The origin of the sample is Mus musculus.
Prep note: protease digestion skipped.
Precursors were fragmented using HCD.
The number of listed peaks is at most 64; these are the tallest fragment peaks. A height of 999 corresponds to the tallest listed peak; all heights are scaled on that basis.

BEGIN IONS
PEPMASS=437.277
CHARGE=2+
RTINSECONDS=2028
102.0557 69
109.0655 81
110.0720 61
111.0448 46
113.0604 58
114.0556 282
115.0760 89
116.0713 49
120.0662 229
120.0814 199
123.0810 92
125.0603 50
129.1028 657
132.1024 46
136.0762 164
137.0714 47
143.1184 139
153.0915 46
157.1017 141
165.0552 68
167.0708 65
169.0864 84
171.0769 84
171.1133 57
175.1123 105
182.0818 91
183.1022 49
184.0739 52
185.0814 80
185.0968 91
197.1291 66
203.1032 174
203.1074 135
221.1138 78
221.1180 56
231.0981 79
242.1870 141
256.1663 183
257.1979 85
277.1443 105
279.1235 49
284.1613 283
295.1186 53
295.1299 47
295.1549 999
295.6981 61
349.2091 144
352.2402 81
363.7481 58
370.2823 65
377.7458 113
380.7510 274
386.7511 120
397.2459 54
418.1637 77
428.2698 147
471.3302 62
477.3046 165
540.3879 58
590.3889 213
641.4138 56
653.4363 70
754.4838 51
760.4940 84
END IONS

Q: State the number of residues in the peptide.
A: 8 residues in total.

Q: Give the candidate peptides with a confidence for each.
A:
  [Acetyl]-AGLLKKTT	99%

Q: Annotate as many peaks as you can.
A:
102.0557 y1-18
114.0556 b1
120.0662 y1
171.0769 b2
203.1032 y2-18
221.1138 y2
256.1663 a3
284.1613 b3
295.6981 y5(2+)
349.2091 y3
352.2402 y6(2+)
370.2823 int LKK
377.7458 b7(2+)
380.7510 y7(2+)
397.2459 b4
428.2698 parent-18(2+)
471.3302 int LKKT
477.3046 y4
590.3889 y5
653.4363 b6
754.4838 b7
760.4940 y7

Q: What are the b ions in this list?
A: b1, b2, b3, b4, b6 and b7.

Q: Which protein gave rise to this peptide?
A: NADH dehydrogenase [ubiquinone] 1 alpha subcomplex subunit 5 (Ndufa5, Q9CPP6), residues 2 to 9.